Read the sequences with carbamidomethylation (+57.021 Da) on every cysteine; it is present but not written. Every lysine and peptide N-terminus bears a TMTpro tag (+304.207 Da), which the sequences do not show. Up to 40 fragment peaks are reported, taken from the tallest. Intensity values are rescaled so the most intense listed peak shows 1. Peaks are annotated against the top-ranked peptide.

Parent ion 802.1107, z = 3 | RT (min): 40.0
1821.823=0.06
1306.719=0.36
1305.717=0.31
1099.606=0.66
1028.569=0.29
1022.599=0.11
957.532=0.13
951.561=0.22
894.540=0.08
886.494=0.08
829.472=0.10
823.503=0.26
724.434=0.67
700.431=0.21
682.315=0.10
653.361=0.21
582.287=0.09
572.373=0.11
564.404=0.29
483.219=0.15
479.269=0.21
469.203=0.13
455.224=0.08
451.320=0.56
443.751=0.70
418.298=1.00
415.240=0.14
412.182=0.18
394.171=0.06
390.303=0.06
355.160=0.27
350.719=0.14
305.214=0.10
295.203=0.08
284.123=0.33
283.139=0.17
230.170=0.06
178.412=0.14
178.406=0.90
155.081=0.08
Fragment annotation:
y1	451.32
y2	564.40
y3	724.43
y4	823.50
y5	894.54
y6	951.56
y7	1022.60
y10	1305.72
y10++	653.36
b1	418.30
b3	572.37
b4	700.43
b5	829.47
b6	886.49
b7	957.53
b8	1028.57
b9	1099.61
a1	390.30
internal PG	155.08
internal PGQ	283.14
internal PGE	284.12
internal APGE	355.16
internal PGQE	412.18
internal PGQEG	469.20
internal PGEAGA	483.22
cleaved tag	305.21
y10 M+1	1306.72
Suggested sequence: LPGQEGAAAPGEAGAVCLK
ID confidence: very strong
Precursor error: +1.1 ppm; Intensity explained: 72%; Bonds covered: 15 of 18; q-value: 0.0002; Source protein: G protein-regulated inducer of neurite outgrowth 1 (GPRIN1, Q7Z2K8); Residues the ladder does not order: P2-G3, P10-E12

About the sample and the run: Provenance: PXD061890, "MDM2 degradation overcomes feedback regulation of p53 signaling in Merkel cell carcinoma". The biological source of the sample is Homo sapiens. Digestion: trypsin. MS/MS on Orbitrap Fusion Lumos, fragmentation by HCD.